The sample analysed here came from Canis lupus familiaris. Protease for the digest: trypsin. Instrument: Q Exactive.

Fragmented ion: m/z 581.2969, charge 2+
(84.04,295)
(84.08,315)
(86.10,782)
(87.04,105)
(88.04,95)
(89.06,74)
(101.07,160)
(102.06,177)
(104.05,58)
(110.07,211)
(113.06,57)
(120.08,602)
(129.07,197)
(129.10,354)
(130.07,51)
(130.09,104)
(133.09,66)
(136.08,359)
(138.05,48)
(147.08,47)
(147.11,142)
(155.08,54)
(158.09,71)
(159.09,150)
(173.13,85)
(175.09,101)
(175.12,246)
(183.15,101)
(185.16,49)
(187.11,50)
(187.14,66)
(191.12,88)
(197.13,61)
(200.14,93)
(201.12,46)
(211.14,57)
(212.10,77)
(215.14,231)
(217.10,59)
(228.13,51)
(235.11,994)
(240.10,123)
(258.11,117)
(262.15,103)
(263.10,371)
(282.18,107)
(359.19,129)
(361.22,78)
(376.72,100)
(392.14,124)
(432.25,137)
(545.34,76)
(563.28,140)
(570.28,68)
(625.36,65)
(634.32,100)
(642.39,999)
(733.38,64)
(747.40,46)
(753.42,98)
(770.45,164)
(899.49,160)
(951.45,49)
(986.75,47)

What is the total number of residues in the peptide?
Residues: 10.

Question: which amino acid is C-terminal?
That is arginine (R).

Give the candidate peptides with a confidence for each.
DFEQPLAVSR 99%

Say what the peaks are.
y1 175.12 | y2 262.15 | y3 361.22 | y4 432.25 | y5 545.34 | y6 642.39 | y7 770.45 | y8 899.49 | b2 263.10 | b3 392.14 | y1-17 158.09 | y6-17 625.36 | y7-17 753.42 | y7-18^2+ 376.72 | a1 88.04 | a2 235.11 | internal PL-28 183.15 | internal VS 187.11 | internal PL 211.14 | internal EQ-18 240.10 | internal EQ 258.11 | internal PLA 282.18 | immonium E-18 84.04 | immonium L/I 86.10 | immonium Q 101.07 | immonium E 102.06 | immonium F 120.08

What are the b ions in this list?
b2 and b3.

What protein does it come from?
PDZ and LIM domain 1 (A0A8C0RG16), residues 152 to 161; number of other genes with the same peptide: 1.